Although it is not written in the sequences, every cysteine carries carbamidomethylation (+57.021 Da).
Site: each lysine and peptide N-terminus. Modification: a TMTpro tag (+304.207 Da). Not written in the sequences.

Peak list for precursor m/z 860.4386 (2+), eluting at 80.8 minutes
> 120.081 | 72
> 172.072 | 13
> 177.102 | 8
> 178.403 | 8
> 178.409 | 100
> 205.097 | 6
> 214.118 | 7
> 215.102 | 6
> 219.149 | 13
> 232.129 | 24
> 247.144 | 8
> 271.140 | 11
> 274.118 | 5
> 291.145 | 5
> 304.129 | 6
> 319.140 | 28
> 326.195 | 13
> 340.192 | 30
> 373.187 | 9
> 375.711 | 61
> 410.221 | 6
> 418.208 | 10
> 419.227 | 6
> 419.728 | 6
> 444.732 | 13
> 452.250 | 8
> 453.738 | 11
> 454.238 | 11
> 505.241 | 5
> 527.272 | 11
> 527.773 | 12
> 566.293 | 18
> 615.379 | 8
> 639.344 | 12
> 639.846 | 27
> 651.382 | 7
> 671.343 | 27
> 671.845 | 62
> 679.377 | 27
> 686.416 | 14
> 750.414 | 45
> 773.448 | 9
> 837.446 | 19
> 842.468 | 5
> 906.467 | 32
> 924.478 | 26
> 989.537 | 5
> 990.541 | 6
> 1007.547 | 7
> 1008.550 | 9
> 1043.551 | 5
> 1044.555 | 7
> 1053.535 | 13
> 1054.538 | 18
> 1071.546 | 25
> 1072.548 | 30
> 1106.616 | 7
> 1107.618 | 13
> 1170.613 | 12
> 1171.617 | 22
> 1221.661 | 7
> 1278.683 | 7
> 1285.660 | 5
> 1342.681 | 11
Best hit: M[+15.9949]NLASSFVNGFVN
Posterior probability: 99%
Monoisotopic mass: 1718.8622 Da
Mass error: +0.2 ppm
Cleavages seen: 9 of 12
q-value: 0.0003
Protein: 26S proteasome non-ATPase regulatory subunit 2 (PSMD2, Q13200)
Residues: 370-382
Species: Homo sapiens
Neutral mass: 1718.863 Da
Termini: one end was not made by the enzyme
Peak labels: 232.129 [y2], 452.250 [b1], 566.293 [b2], 679.377 [b3], 750.414 [b4], 837.446 [b5], 924.478 [b6], 1071.546 [b7], 1170.613 [b8], 214.118 [y2-H2O], 215.102 [y2-NH3], 418.208 [y4-H2O], 615.379 [b3-CH4SO], 686.416 [b4-CH4SO], 773.448 [b5-CH4SO], 906.467 [b6-H2O], 1007.547 [b7-CH4SO], 1053.535 [b7-H2O], 1106.616 [b8-CH4SO], 651.382 [a3], 1043.551 [a7], 271.140 [internal VNG], 319.140 [internal NGF], 120.081 [imm(F)], 1072.548 [b7+i]

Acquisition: The sample originates from Homo sapiens. The sample: strain: HCT116; material: cell lysate; extract: soluble fraction after 48-58 °C heat gradient; multiplexed treatments: water control, O-acetyl-ADP-ribose, ADP-ribose, nicotinamide, NAD, AMP (1 mM each). Protease for the digest: trypsin. Note that the data were acquired on Orbitrap Fusion Lumos with HCD fragmentation.